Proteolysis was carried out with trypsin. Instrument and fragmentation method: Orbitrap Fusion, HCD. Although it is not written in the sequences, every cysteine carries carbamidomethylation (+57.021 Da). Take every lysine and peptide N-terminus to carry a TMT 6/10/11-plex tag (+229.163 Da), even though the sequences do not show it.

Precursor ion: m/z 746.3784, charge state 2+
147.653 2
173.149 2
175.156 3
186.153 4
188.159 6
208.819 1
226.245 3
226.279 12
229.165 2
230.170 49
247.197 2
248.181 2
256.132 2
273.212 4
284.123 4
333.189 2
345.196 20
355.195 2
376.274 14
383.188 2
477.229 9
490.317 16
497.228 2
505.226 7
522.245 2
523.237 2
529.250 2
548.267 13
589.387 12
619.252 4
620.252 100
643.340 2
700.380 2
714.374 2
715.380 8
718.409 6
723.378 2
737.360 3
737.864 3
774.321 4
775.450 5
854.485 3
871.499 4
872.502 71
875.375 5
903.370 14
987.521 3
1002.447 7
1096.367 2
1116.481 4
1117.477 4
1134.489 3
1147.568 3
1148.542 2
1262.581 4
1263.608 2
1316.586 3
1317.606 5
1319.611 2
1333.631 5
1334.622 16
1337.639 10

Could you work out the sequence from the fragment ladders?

A neutral mass of 1490.742 Da follows from the precursor at m/z 746.3784 with charge 2+.

Starting from water plus a proton (19.018), the y series reads from the C-terminus:
y1 376.274: +357.256 = K(+229.16)
y2 490.317: +114.043 = N
y3 589.387: +99.070 = V
y ion 775.450: +186.063 = a gap, perhaps W, or A + D, or E + G
y ion 872.502: +97.052 = P
y ion 987.521: +115.019 = D
y ion 1147.568: +160.047 = C(+57.02)
Beyond the last y ion, up to the whole peptide (MH+): 344.18 = D with the terminal +229.16

b fragments, read from the N-terminus, starting with one proton (1.007):
b1 345.196: +344.189 = D with the terminal +229.16
b2 505.226: +160.030 = C(+57.02)
b3 620.252: +115.026 = D
b5 774.321: +154.069 = a gap, perhaps G + P
b6 903.370: +129.049 = E
b7 1002.447: +99.077 = V
b8 1116.481: +114.034 = N
From the last b ion to the whole peptide (MH+, less water): 357.26 = K(+229.16)

From b 774.321, y 775.450 and the neutral mass: 57.01 = G

Peptide: DCDPGEVNK | calculated mass: 1490.744 Da.

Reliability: 99%
Explained peaks: y1 (376.27), y2 (490.32), y3 (589.39), y5 (775.45), y6 (872.50), y7 (987.52), y8 (1147.57), b1 (345.20), b2 (505.23), b3 (620.25), b5 (774.32), b6 (903.37), b7 (1002.45), b8 (1116.48), y6-18 (854.49), a2 (477.23), a6 (875.38), precursor-17^2 (737.86), internal-PGE (284.12), intact tag (230.17), b8 iso1 (1117.48)